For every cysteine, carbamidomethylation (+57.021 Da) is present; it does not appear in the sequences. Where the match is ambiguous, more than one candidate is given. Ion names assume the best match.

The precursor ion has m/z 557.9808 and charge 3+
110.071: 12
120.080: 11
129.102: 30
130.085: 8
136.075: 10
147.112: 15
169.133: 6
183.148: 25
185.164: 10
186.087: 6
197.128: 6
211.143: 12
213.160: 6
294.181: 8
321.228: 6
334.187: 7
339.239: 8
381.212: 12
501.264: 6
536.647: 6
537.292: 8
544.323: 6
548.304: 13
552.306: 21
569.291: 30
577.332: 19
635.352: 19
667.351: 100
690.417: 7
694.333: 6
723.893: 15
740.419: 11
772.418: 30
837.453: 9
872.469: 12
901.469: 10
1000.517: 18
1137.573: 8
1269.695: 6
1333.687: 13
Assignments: 147.112 -> y1 +K, 1137.573 -> y11, 569.291 -> y11^2, 1333.687 -> y13 +T(-18.01)I, 667.351 -> y13^2, 723.893 -> y14^2 +L, 772.418 -> y15^2 +P, 339.239 -> b3 +KPL, 129.102 -> y1-H2O, 130.085 -> y1-NH3, 537.292 -> y11-CH4SO^2, 1269.695 -> y13-CH4SO, 635.352 -> y13-CH4SO^2, 740.419 -> y15-CH4SO^2, 321.228 -> b3-H2O, 536.647 -> prec-CH4SO^3, 552.306 -> prec-NH3^3, 169.133 -> internal LT(-18.01)-CO, 183.148 -> internal PL-CO, 185.164 -> internal VL-CO, 197.128 -> internal LT(-18.01), 211.143 -> internal PL, 213.160 -> internal VL, 294.181 -> internal PLT(-18.01)
Putative peptide: KPLT(-18.01)IMGGGVLNM(+15.99)KSK
Conf.: very weak, 35%
Measured neutral mass: 1670.921 Da

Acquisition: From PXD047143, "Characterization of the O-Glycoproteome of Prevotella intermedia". The sample under study is from Prevotella intermedia ATCC 25611 = DSM 20706. Recorded for this sample: strain: ATCC 25611. The protease used was trypsin. Instrument | Orbitrap Fusion Lumos.